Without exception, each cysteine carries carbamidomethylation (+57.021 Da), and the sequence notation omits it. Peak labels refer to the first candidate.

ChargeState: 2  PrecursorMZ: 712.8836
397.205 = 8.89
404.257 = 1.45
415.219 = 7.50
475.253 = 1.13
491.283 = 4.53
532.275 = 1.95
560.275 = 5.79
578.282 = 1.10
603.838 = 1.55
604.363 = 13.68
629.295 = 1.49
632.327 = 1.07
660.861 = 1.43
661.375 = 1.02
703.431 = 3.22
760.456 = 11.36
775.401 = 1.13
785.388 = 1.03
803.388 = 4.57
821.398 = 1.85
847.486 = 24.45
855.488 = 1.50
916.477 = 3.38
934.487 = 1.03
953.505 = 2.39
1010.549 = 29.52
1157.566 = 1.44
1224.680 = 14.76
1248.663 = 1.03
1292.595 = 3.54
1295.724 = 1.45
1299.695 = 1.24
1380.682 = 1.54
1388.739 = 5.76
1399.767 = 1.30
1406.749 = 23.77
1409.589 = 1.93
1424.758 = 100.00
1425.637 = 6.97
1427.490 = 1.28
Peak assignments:
491.283	y5
604.363	y6 +L
703.431	y7 +V
760.456	y8 +G
847.486	y9 +S
1010.549	y10 +Y
1224.680	y11 +K(hib)
1295.724	y12 +A
415.219	b3 +EAK(hib)
578.282	b4 +Y
821.398	b7 +SGV
934.487	b8 +L
603.838	y11-H2O(2+)
397.205	b3-H2O
560.275	b4-H2O
803.388	b7-H2O
916.477	b8-H2O
1424.758	parent
Assignment: EAK(hib)YSGVLSSIGK, probability 90%
Modified residues: hydroxyisobutyrylation on K3
Formula: C63H105N15O22
Calculated mass: 1423.7559 Da
Error: -2.3 ppm
Intensity explained: 78%
Backbone bonds with an ion: 8 of 12
From protein: Mitochondrial carrier homolog 1 (Mtch1, Q791T5)
Taxon: Mus musculus
Neutral mass: 1423.753 Da
Residues whose order the peaks leave open: S9-K13

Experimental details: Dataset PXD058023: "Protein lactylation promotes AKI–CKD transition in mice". The sample was taken from Mus musculus. The sample: material: kidney. Protein cleavage by trypsin. Note that the instrument was timsTOF Pro. The software merged each recognised isotope cluster into one peak at charge 1.